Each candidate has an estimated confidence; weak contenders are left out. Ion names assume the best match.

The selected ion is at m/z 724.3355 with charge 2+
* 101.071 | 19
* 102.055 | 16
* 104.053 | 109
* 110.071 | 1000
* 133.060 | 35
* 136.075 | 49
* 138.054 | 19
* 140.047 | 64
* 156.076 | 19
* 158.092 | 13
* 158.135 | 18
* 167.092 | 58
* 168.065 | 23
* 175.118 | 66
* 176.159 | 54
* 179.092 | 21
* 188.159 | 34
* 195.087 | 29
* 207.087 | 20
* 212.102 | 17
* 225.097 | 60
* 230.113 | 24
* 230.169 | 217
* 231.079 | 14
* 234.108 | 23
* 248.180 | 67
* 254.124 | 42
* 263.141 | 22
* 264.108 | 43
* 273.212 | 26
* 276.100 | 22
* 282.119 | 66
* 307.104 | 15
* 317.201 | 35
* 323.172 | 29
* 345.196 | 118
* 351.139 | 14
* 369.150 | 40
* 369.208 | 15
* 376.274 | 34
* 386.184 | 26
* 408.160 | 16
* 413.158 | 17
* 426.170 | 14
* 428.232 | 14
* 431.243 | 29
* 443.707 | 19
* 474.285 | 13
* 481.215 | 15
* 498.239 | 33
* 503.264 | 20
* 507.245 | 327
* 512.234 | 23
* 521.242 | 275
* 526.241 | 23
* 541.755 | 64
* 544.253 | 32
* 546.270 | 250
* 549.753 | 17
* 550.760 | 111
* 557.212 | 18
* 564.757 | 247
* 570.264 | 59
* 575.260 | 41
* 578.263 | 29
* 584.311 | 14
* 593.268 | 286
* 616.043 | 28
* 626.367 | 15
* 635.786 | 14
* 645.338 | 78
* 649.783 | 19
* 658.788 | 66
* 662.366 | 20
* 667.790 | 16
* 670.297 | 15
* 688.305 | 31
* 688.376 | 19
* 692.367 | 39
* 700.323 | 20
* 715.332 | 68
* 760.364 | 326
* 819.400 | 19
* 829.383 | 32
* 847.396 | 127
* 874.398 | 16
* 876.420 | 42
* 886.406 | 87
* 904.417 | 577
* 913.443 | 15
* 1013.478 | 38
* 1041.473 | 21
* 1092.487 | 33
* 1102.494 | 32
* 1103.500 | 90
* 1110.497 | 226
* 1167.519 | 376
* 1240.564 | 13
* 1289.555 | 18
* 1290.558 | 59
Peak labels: 263.14: y(2) | 544.25: y(5) | 688.31: y(7) | 317.20: b(1) | 431.24: b(2) | 546.27: b(3) | 645.34: b(4) | 760.36: b(5) | 847.40: b(6) | 904.42: b(7) | 1041.47: b(8) | 521.24: b(8) 2+ | 564.76: b(9) 2+ | 593.27: b(10) 2+ | 658.79: b(11) 2+ | 526.24: y(5)-H2O | 670.30: y(7)-H2O | 829.38: b(6)-H2O | 886.41: b(7)-H2O | 512.23: b(8)-H2O 2+ | 1110.50: b(9)-H2O | 1167.52: b(10)-H2O | 649.78: b(11)-H2O 2+ | 819.40: a(6) | 876.42: a(7) | 1013.48: a(8) | 715.33: precursor-H2O 2+ | 167.09: internal-GH-CO | 195.09: internal-GH | 207.09: internal-HS-H2O | 225.10: internal-HS | 264.11: internal-SGH-H2O | 276.10: internal-SGM | 282.12: internal-SGH | 369.15: internal-SGHS | 413.16: internal-HSGM | 104.05: imm. M | 110.07: imm. H | 230.17: intact tag
Matches: {"(tmt)-SNDVDSGHSGML": "99%"}
PTMs: a TMT 6/10/11-plex tag on the N-terminus; Formula: C55[13C]4H95N16[15N]O23S; Precursor mass error: -3.3 ppm; Bonds covered: 11 of 11; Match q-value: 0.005; Protein match: Anoctamin (NEMVEDRAFT_v1g159852, A7RKU7); Protein positions: 842-853; Observed mass: 1446.656 Da; Order not fixed by the main ion series: none

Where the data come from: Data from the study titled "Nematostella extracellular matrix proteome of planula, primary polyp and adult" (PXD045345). This one is from Nematostella vectensis. Sample details: material: decellularized mesoglea (extracellular matrix). Cleavage enzyme: trypsin. Acquired on Q Exactive.